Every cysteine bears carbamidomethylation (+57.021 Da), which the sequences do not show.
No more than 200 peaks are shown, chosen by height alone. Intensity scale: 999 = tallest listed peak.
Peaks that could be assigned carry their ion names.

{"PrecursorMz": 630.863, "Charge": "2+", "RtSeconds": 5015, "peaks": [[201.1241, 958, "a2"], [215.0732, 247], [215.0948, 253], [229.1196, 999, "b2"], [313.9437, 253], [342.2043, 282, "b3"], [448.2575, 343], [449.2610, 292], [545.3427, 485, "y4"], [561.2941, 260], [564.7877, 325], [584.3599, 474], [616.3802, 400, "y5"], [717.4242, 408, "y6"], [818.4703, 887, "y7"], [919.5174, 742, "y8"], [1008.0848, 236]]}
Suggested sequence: DLLTTTAGK[Lactyl]LR - fairly high
Molecular formula: C54H97N15O19
Explained intensity: 66%
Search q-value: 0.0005
Species: Homo sapiens
Order taken from the database: D1-L2, G8-R11

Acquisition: The biological source of the sample is Homo sapiens. Experimental condition: strain: HepG2; material: cells; health: hepatoblastoma; genotype: SIRT1 knockout; extract: lysine lactylation peptide enrichment (pan anti-Kla). Digestion of the proteins employed trypsin. The measurements used Q Exactive HF as the mass spectrometer and HCD for fragmentation.